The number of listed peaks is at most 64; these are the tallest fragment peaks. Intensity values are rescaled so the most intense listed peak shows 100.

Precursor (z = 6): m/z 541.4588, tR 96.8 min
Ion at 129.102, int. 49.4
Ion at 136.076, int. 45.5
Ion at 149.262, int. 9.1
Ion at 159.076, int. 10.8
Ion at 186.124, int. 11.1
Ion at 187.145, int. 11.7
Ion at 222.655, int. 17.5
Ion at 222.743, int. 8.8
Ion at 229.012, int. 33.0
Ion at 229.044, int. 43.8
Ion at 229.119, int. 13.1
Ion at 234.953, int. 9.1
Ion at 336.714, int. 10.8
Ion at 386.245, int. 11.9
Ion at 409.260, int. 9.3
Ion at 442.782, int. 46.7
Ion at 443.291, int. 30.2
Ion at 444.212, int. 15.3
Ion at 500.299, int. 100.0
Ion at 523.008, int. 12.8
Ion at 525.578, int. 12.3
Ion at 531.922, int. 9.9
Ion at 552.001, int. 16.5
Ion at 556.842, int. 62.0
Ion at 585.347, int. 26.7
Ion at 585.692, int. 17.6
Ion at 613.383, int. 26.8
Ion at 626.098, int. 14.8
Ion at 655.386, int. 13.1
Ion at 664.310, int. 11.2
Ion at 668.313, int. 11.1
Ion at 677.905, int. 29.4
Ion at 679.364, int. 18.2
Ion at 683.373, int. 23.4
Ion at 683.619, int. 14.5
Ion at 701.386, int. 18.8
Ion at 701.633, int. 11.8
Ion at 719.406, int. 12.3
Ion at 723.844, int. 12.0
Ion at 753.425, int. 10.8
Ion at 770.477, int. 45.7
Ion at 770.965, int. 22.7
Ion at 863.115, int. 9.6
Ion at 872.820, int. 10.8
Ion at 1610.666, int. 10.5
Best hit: KEDAANNYARGHYTIGKEIIDLVLDRIR
Confidence: 90%
Alternative assignments: n/a
Formula: C142H231N43O44
Calculated monoisotopic mass: 3242.7160 Da
Mass error: -2.1 ppm
Share of listed intensity explained: 46%
Bond coverage: 11 of 27
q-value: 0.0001
Precursor neutral mass: 3242.709 Da
Order not fixed by the main ion series: K1-A4, A5-H12, T14-K17, L24-D25, R26-R28
Peak assignments: 136.076 -> imm Y; 186.124 -> internal GK; 222.655 -> y3++; 229.119 -> internal ID; 336.714 -> y5++; 386.245 -> y6++; 409.260 -> y10+++; 442.782 -> y7++; 444.212 -> b4+; 500.299 -> y8++; 556.842 -> y9++; 585.347 -> y15+++; 613.383 -> y10++; 655.386 -> y5-NH3+; 664.310 -> b12++; 677.905 -> y11++

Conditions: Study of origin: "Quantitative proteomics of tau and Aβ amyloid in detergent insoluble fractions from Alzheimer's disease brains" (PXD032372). Organism(s): Homo sapiens. Sample details: material: frontal cortex; clinical group: Alzheimer's disease. For digestion, Lys-N was used. Spectra were acquired by HCD fragmentation; the instrument was Orbitrap Eclipse.